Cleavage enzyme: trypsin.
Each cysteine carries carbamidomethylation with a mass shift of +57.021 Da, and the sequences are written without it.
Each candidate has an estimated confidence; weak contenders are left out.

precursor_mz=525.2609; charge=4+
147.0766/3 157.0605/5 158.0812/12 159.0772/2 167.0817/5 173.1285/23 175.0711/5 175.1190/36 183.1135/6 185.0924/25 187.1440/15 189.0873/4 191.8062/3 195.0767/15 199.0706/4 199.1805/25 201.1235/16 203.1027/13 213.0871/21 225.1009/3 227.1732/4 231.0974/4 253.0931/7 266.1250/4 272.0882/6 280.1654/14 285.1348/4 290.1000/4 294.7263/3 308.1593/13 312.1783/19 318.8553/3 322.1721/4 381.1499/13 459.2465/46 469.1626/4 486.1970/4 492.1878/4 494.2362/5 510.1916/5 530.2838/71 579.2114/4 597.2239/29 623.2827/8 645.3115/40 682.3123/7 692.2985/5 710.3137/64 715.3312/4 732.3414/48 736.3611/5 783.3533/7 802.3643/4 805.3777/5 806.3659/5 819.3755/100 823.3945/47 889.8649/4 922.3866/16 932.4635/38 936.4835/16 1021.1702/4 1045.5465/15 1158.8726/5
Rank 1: ETLSEDHQILLSSDAFHR
Confidence: 99%
Next best: nothing close
Elemental formula: C90H140N26O32 | Calculated monoisotopic mass: 2097.0127 Da | Mass error: +0.9 ppm | Explained intensity: 60% | Bonds covered: 10 of 17 | Observed mass: 2097.014 Da
Fragment matches:
* 147.0766 = internal SS-CO
* 157.0605 = internal SS-H2O
* 173.1285 = internal LS-CO
* 175.0711 = internal SS
* 175.1190 = y1
* 183.1135 = internal LS-H2O
* 201.1235 = internal LS
* 203.1027 = a2
* 213.0871 = b2-H2O
* 231.0974 = b2
* 253.0931 = internal DH
* 266.1250 = internal HQ
* 272.0882 = internal SSD-H2O
* 285.1348 = internal FH
* 290.1000 = internal SSD
* 312.1783 = y2
* 381.1499 = internal DHQ
* 459.2465 = y3
* 494.2362 = internal DHQI
* 510.1916 = internal EDHQ
* 530.2838 = y4
* 645.3115 = y5
* 732.3414 = y6
* 819.3755 = y7
* 922.3866 = b8-H2O
* 932.4635 = y8
* 1045.5465 = y9